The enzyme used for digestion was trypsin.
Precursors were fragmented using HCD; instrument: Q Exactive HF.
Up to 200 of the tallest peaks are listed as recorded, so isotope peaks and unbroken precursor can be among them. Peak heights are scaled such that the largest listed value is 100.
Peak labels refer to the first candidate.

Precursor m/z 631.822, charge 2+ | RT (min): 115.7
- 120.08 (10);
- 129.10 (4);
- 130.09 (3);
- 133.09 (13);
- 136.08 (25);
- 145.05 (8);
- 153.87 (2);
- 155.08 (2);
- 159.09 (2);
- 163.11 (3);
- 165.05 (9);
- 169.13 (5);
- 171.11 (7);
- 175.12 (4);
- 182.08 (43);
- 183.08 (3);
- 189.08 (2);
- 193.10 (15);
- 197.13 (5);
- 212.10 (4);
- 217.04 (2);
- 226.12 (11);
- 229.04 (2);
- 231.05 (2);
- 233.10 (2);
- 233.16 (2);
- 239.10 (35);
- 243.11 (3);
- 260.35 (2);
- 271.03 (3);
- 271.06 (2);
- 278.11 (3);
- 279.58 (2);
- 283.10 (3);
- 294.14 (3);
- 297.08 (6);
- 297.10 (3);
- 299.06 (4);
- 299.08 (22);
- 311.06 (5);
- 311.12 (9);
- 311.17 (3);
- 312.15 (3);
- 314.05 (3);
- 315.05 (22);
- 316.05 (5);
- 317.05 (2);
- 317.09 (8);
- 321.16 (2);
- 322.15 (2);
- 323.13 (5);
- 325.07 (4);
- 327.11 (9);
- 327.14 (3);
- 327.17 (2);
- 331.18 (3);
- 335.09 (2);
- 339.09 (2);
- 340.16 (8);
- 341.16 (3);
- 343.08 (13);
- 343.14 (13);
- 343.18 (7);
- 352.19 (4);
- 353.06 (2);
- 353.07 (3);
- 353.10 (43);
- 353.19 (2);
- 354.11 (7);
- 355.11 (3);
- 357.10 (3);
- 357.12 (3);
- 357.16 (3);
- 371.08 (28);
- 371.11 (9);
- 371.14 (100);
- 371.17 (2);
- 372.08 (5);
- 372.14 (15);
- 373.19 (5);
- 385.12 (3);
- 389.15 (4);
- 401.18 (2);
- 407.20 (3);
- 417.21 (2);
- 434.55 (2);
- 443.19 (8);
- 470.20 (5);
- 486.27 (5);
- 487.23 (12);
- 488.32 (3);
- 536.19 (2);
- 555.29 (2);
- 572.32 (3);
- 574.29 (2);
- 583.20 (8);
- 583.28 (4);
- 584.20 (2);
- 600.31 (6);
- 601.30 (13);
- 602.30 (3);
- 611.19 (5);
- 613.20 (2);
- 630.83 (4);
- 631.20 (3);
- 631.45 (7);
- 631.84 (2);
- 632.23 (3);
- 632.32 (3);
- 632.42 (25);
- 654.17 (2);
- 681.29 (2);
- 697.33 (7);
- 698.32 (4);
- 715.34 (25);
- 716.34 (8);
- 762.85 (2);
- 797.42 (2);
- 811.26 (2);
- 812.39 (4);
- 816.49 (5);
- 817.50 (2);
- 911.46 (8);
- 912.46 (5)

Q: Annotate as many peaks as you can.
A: {"182.08": "y1+ +Y", "239.10": "y2+ +G", "352.19": "y3+ +L", "212.10": "b2+ +NP", "340.16": "b3+ +Q", "487.23": "b4+ +F", "600.31": "b5+ +L", "715.34": "b6+ +D", "812.39": "b7+ +P", "911.46": "b8+ +V", "322.15": "b3-H2O+", "323.13": "b3-NH3+", "470.20": "b4-NH3+", "583.28": "b5-NH3+", "697.33": "b6-H2O+", "698.32": "b6-NH3+", "572.32": "a5+", "312.15": "int. DPV", "373.19": "int. PQF", "486.27": "int. PQFL", "601.30": "int. PQFLD", "120.08": "imm. F", "136.08": "imm. Y", "183.08": "y1+ M+1", "341.16": "b3+ M+1", "602.30": "int. PQFLD M+1", "716.34": "b6+ M+1", "912.46": "b8+ M+1"}

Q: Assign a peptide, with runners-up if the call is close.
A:
1. NPQFLDPVLGY 99%

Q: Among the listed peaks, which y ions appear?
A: y1, y2 and y3.

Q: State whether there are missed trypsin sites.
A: There are none.